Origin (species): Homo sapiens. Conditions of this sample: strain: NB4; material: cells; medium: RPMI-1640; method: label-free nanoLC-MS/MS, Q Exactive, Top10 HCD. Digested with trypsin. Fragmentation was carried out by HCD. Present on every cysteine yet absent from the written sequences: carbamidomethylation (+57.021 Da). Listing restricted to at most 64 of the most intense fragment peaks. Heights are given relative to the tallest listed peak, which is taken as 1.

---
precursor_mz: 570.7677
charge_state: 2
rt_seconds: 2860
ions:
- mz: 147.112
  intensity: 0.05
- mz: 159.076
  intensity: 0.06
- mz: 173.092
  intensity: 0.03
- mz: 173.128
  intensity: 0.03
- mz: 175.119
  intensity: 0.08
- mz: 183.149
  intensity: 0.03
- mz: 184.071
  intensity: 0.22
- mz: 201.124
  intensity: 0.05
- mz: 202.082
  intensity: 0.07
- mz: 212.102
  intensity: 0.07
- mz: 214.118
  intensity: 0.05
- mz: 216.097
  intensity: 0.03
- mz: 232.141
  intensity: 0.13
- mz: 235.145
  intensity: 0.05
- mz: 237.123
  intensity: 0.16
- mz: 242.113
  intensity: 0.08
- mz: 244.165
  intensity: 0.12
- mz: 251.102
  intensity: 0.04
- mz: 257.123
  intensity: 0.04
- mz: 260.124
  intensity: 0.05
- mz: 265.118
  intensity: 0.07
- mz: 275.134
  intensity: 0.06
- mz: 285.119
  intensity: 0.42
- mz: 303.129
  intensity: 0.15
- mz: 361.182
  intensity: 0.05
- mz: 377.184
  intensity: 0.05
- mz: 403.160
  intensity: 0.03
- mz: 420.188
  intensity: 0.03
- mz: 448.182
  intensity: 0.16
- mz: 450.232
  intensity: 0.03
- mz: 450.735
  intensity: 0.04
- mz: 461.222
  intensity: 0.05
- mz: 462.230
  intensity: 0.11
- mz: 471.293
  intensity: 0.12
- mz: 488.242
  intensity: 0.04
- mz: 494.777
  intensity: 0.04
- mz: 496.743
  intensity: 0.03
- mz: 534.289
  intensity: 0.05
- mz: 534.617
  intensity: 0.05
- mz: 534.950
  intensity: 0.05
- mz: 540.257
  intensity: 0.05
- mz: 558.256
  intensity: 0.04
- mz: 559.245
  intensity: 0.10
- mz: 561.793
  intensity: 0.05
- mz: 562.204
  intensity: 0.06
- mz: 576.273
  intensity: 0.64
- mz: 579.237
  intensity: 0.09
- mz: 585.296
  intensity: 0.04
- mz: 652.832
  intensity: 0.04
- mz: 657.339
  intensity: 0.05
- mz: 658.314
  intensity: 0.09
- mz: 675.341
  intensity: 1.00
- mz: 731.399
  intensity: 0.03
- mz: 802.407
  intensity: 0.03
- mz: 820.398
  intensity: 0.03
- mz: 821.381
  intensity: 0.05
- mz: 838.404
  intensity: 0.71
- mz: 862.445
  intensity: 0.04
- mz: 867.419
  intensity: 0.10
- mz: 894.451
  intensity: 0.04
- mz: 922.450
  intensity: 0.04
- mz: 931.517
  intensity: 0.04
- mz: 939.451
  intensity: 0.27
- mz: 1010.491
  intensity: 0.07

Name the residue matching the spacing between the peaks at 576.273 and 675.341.
Gap: 99.068 | Match: valine (V) | Residue mass: 99.068

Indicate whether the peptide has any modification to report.
Yes. What should be reported: carbamylation on the N-terminus.

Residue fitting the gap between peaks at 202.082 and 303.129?
Gap of 101.047 observed, consistent with residue mass 101.048 for threonine (T).

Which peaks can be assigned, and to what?
y1 +R = 175.119, y2 +G = 232.141, y3 +E = 361.182, y4 +T = 462.230, y5 +N = 576.273, y6 +V = 675.341, y7 +Y = 838.404, y8 +T = 939.451, y9 +A = 1010.491, b2 +[Carbamyl]-SA = 202.082, b3 +T = 303.129, y5-NH3 = 559.245, y6-NH3 = 658.314, y7-H2O = 820.398, y7-NH3 = 821.381, y8-H2O++ = 461.222, y9-H2O++ = 496.743, b2-H2O = 184.071, b3-H2O = 285.119, b4-H2O = 448.182, a3 = 275.134, AT internal = 173.092, VN internal = 214.118, NT internal = 216.097, TY-CO internal = 237.123, TY internal = 265.118, YVN internal = 377.184

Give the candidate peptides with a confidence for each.
1) [Carbamyl]-SATYVNTEGR (prob. 99%)